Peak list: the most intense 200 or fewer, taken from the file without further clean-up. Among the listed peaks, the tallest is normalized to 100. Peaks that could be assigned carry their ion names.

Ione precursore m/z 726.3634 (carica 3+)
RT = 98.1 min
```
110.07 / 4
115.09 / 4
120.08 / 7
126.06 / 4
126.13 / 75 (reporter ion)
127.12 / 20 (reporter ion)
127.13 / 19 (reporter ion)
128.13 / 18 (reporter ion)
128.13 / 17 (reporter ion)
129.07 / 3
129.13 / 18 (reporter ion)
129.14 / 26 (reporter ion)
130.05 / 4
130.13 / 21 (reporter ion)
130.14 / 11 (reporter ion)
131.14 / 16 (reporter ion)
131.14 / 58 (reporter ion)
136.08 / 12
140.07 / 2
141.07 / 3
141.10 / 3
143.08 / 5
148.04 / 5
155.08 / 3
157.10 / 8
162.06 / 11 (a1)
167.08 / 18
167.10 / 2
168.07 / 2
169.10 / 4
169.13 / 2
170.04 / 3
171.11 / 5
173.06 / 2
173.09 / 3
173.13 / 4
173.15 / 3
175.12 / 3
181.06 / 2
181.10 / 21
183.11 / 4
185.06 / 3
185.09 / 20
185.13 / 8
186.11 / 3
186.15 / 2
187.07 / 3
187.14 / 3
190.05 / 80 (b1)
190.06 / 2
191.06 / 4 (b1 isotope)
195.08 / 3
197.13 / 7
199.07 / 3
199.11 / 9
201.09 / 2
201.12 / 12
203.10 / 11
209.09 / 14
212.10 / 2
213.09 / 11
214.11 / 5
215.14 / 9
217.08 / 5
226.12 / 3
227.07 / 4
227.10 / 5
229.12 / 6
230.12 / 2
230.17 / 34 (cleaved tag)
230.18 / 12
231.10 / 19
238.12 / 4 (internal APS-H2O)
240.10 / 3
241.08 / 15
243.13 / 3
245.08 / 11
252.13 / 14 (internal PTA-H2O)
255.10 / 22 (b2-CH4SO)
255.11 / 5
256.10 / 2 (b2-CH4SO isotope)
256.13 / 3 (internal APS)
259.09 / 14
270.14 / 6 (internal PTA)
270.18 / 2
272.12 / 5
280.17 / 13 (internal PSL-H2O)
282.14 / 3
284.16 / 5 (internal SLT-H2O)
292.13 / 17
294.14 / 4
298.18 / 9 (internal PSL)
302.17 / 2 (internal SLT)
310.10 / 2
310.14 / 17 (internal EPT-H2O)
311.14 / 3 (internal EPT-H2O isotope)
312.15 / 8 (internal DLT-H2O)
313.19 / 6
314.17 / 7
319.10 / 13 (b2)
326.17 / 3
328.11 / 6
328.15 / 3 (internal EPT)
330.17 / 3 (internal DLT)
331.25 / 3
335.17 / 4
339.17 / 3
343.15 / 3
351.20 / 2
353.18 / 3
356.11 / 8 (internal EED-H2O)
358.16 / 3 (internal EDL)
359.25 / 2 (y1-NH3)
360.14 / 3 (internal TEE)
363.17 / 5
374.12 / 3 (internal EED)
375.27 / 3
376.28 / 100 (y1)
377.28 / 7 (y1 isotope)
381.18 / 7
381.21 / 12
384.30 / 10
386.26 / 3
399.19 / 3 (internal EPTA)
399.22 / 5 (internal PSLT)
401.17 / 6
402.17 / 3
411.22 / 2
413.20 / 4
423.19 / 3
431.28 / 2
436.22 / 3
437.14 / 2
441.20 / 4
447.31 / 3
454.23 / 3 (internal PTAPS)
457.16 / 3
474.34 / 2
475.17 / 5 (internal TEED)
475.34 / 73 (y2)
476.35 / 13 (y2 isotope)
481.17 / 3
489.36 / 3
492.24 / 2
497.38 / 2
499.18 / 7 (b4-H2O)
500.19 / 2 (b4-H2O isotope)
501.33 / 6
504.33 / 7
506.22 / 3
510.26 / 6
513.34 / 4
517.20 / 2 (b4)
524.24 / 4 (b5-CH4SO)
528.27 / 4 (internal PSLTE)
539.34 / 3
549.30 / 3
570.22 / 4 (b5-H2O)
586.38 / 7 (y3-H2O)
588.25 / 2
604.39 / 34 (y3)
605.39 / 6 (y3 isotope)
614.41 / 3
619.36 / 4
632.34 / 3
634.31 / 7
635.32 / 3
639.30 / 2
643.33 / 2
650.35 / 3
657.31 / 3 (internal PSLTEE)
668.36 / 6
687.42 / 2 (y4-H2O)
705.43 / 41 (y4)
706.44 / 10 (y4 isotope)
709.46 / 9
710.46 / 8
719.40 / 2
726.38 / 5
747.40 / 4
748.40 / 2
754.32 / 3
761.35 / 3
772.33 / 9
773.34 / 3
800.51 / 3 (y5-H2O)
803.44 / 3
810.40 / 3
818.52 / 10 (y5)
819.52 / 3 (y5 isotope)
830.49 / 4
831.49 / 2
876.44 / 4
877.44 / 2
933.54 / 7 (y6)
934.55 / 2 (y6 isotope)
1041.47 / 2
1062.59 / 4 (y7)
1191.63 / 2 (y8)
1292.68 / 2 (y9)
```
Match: [Acetyl]-M[Oxidation]EPTAPSLTEEDLTEVK[TMT6plex]
Probability: 0.99
PTMs: acetylation on the N-terminus, oxidation on M1 and a TMT 6/10/11-plex tag on K17
Theoretical neutral mass: 2176.0660 Da
Intensity explained: 58%
Bonds covered: 12 of 16
Protein match: B-cell lymphoma/leukemia 10 (BCL10, O95999)
Location: 1-17
Protein's organism: Homo sapiens

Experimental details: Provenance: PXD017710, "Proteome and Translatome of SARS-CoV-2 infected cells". The sample was taken from Homo sapiens. Sample details: run type: fraction series; material: cells; fraction: 1. The peptides result from digestion with trypsin. Note that the data were acquired on Q Exactive HF with HCD fragmentation.